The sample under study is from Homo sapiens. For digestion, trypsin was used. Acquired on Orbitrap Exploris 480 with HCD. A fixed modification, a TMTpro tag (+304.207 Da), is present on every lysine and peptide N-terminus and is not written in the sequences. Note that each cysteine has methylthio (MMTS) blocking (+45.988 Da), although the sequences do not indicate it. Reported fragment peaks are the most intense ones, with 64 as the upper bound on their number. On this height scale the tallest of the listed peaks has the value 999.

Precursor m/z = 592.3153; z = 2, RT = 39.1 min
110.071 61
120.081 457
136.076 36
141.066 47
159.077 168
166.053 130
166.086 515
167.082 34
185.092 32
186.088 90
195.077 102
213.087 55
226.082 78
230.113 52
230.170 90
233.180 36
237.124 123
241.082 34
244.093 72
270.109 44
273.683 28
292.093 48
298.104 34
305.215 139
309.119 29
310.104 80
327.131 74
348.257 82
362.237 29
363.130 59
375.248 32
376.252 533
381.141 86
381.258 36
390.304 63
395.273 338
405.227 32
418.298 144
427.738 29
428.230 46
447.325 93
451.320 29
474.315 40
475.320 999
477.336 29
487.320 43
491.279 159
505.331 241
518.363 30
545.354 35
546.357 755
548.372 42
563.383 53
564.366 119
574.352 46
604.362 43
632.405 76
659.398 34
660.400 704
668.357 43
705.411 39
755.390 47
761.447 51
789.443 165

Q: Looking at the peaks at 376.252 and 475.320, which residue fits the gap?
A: Observed 99.068, residue mass 99.068, matched to valine (V).

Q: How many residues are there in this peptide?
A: It contains 9 residues.

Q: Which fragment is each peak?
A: [(166.086, "y1 +F"), (237.124, "y2 +A"), (376.252, "b1 +A"), (475.320, "b2 +V"), (546.357, "b3 +A"), (660.400, "b4 +N"), (789.443, "b5 +E"), (348.257, "a1"), (447.325, "a2"), (518.363, "a3"), (632.405, "a4"), (761.447, "a5"), (141.066, "internal TG-18"), (159.077, "internal TG"), (186.088, "internal AN"), (226.082, "internal NE-18"), (230.113, "internal TGA"), (244.093, "internal NE"), (120.081, "imm F"), (305.215, "intact tag")]

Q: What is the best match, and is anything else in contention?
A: AVANETGAF
Assignment confidence: 0.99
Other candidates: none in contention

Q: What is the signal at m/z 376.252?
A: The peak at m/z 376.252 is the ion b1, which here means the first residue (A), charge 1+.